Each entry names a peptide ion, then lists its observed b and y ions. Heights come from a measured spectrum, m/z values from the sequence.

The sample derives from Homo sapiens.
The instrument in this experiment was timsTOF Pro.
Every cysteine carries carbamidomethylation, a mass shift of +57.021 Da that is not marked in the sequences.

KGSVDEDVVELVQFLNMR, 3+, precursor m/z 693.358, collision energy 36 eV
moz = 244.129 | int = 656 | ann = b5^2
moz = 273.156 | int = 859 | ann = b3
moz = 306.159 | int = 999 | ann = y2
moz = 487.251 | int = 468 | ann = b5
moz = 529.754 | int = 624 | ann = b10^2
moz = 533.286 | int = 460 | ann = y4
moz = 616.294 | int = 749 | ann = b6
moz = 680.355 | int = 601 | ann = y5
moz = 731.321 | int = 219 | ann = b7
moz = 808.413 | int = 476 | ann = y6
moz = 830.389 | int = 804 | ann = b8
moz = 907.482 | int = 578 | ann = y7
moz = 929.457 | int = 874 | ann = b9
moz = 1020.566 | int = 601 | ann = y8
moz = 1058.500 | int = 289 | ann = b10
moz = 1149.609 | int = 445 | ann = y9
moz = 1171.584 | int = 539 | ann = b11
moz = 1270.652 | int = 500 | ann = b12

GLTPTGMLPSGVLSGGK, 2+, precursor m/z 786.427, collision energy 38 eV
moz = 461.272 | int = 136 | ann = y5
moz = 470.261 | int = 101 | ann = b5
moz = 560.340 | int = 242 | ann = y6
moz = 617.362 | int = 237 | ann = y7
moz = 658.323 | int = 298 | ann = b7
moz = 704.394 | int = 424 | ann = y8
moz = 771.407 | int = 303 | ann = b8
moz = 801.446 | int = 999 | ann = y9
moz = 914.531 | int = 303 | ann = y10
moz = 1045.571 | int = 237 | ann = y11
moz = 1102.593 | int = 293 | ann = y12
moz = 1111.582 | int = 469 | ann = b12
moz = 1203.640 | int = 232 | ann = y13
moz = 1300.693 | int = 308 | ann = y14

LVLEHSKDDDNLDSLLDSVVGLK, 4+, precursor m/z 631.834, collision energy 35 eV
moz = 317.218 | int = 431 | ann = y3
moz = 416.287 | int = 797 | ann = y4
moz = 515.355 | int = 627 | ann = y5
moz = 602.387 | int = 620 | ann = y6
moz = 633.802 | int = 862 | ann = b11^2
moz = 717.414 | int = 692 | ann = y7
moz = 747.857 | int = 842 | ann = b13^2
moz = 791.373 | int = 979 | ann = b14^2
moz = 830.498 | int = 999 | ann = y8

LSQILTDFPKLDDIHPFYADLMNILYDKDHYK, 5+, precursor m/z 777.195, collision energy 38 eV
moz = 310.176 | int = 370 | ann = y2
moz = 329.182 | int = 999 | ann = b3
moz = 345.682 | int = 940 | ann = y5^2
moz = 442.266 | int = 451 | ann = b4
moz = 447.235 | int = 488 | ann = y3
moz = 484.727 | int = 688 | ann = y7^2
moz = 562.262 | int = 148 | ann = y4
moz = 572.324 | int = 170 | ann = b10^2
moz = 654.833 | int = 377 | ann = y10^2
moz = 690.357 | int = 659 | ann = y5
moz = 771.425 | int = 437 | ann = b7
moz = 805.384 | int = 821 | ann = y6
moz = 869.927 | int = 178 | ann = y14^2
moz = 968.447 | int = 784 | ann = y7
moz = 1024.993 | int = 577 | ann = y16^2
moz = 1073.519 | int = 784 | ann = y17^2
moz = 1081.531 | int = 429 | ann = y8
moz = 1108.075 | int = 525 | ann = b19^2
moz = 1439.699 | int = 363 | ann = y11

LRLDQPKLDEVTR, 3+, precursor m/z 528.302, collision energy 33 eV
moz = 270.192 | int = 345 | ann = b2
moz = 482.801 | int = 456 | ann = b8^2
moz = 498.303 | int = 999 | ann = b4
moz = 504.278 | int = 553 | ann = y4
moz = 540.314 | int = 529 | ann = b9^2
moz = 619.305 | int = 594 | ann = y5
moz = 626.362 | int = 759 | ann = b5
moz = 732.389 | int = 354 | ann = y6
moz = 860.484 | int = 318 | ann = y7
moz = 957.536 | int = 120 | ann = y8
moz = 1208.663 | int = 175 | ann = b10

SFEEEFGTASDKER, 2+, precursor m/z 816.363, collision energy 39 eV
moz = 235.108 | int = 799 | ann = b2
moz = 304.162 | int = 956 | ann = y2
moz = 364.150 | int = 817 | ann = b3
moz = 493.193 | int = 999 | ann = b4
moz = 622.235 | int = 339 | ann = b5
moz = 634.315 | int = 521 | ann = y5
moz = 705.353 | int = 808 | ann = y6
moz = 769.304 | int = 895 | ann = b6
moz = 826.325 | int = 591 | ann = b7
moz = 863.422 | int = 565 | ann = y8
moz = 1010.490 | int = 608 | ann = y9
moz = 1139.533 | int = 469 | ann = y10
moz = 1268.575 | int = 200 | ann = y11

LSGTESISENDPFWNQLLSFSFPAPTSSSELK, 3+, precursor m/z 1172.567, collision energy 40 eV
moz = 508.767 | int = 661 | ann = y10^2
moz = 575.267 | int = 590 | ann = b6
moz = 582.301 | int = 621 | ann = y11^2
moz = 625.817 | int = 621 | ann = y12^2
moz = 688.351 | int = 865 | ann = b7
moz = 848.436 | int = 393 | ann = y8
moz = 904.426 | int = 574 | ann = b9
moz = 919.473 | int = 173 | ann = y9
moz = 977.002 | int = 967 | ann = y18^2
moz = 1016.526 | int = 873 | ann = y10
moz = 1133.496 | int = 71 | ann = b11
moz = 1163.594 | int = 260 | ann = y11
moz = 1250.626 | int = 401 | ann = y12
moz = 1371.158 | int = 999 | ann = y24^2

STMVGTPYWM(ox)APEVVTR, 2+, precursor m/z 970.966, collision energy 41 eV
moz = 419.196 | int = 889 | ann = b4
moz = 577.265 | int = 878 | ann = b6
moz = 700.399 | int = 241 | ann = y6
moz = 771.436 | int = 801 | ann = y7
moz = 918.471 | int = 999 | ann = y8
moz = 1023.460 | int = 900 | ann = b9
moz = 1241.533 | int = 461 | ann = b11
moz = 1522.736 | int = 395 | ann = y13

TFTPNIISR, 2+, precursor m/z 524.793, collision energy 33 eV
moz = 262.151 | int = 264 | ann = y2
moz = 375.235 | int = 323 | ann = y3
moz = 488.319 | int = 187 | ann = y4
moz = 602.362 | int = 358 | ann = y5
moz = 699.415 | int = 999 | ann = y6
moz = 800.462 | int = 319 | ann = y7

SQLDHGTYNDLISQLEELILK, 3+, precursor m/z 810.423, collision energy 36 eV
moz = 260.197 | int = 534 | ann = y2
moz = 373.281 | int = 517 | ann = y3
moz = 486.365 | int = 465 | ann = y4
moz = 493.300 | int = 551 | ann = y8^2
moz = 536.816 | int = 643 | ann = y9^2
moz = 566.239 | int = 798 | ann = b10^2
moz = 581.268 | int = 293 | ann = b5
moz = 593.358 | int = 534 | ann = y10^2
moz = 615.408 | int = 293 | ann = y5
moz = 622.781 | int = 413 | ann = b11^2
moz = 638.289 | int = 683 | ann = b6
moz = 679.323 | int = 482 | ann = b12^2
moz = 722.839 | int = 603 | ann = b13^2
moz = 739.337 | int = 379 | ann = b7
moz = 744.450 | int = 999 | ann = y6
moz = 843.410 | int = 57 | ann = b15^2
moz = 857.534 | int = 678 | ann = y7
moz = 902.400 | int = 459 | ann = b8
moz = 907.931 | int = 471 | ann = b16^2
moz = 972.453 | int = 448 | ann = b17^2
moz = 985.593 | int = 379 | ann = y8
moz = 1016.443 | int = 253 | ann = b9
moz = 1072.625 | int = 758 | ann = y9
moz = 1131.470 | int = 373 | ann = b10
moz = 1185.709 | int = 264 | ann = y10
moz = 1244.554 | int = 299 | ann = b11
moz = 1357.638 | int = 212 | ann = b12
moz = 1444.670 | int = 408 | ann = b13
moz = 1527.863 | int = 235 | ann = y13

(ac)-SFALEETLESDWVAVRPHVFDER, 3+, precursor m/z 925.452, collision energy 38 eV
moz = 348.155 | int = 586 | ann = b3
moz = 461.239 | int = 817 | ann = b4
moz = 577.807 | int = 768 | ann = y9^2
moz = 590.282 | int = 519 | ann = b5
moz = 719.325 | int = 615 | ann = b6
moz = 755.899 | int = 615 | ann = y12^2
moz = 813.413 | int = 759 | ann = y13^2
moz = 820.372 | int = 605 | ann = b7
moz = 921.450 | int = 768 | ann = y15^2
moz = 977.992 | int = 490 | ann = y16^2
moz = 1028.516 | int = 586 | ann = y17^2
moz = 1093.037 | int = 999 | ann = y18^2
moz = 1157.559 | int = 451 | ann = y19^2
moz = 1214.101 | int = 528 | ann = y20^2

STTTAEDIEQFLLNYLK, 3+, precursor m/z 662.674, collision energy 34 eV
moz = 290.135 | int = 687 | ann = b3
moz = 462.219 | int = 644 | ann = b5
moz = 537.303 | int = 956 | ann = y4
moz = 650.387 | int = 784 | ann = y5
moz = 706.289 | int = 569 | ann = b7
moz = 763.471 | int = 902 | ann = y6
moz = 819.373 | int = 655 | ann = b8
moz = 899.467 | int = 999 | ann = y15^2
moz = 910.540 | int = 505 | ann = y7
moz = 1038.598 | int = 849 | ann = y8
moz = 1076.474 | int = 795 | ann = b10

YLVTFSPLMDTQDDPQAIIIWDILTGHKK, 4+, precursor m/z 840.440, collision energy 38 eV
moz = 469.288 | int = 999 | ann = y4
moz = 711.371 | int = 328 | ann = b6
moz = 867.009 | int = 564 | ann = y15^2
moz = 921.508 | int = 157 | ann = b8
moz = 982.036 | int = 257 | ann = y17^2
moz = 1046.065 | int = 599 | ann = y18^2
moz = 1052.548 | int = 649 | ann = b9
moz = 1154.103 | int = 714 | ann = y20^2
moz = 1210.694 | int = 514 | ann = y10
moz = 1219.623 | int = 193 | ann = y21^2
moz = 1323.778 | int = 321 | ann = y11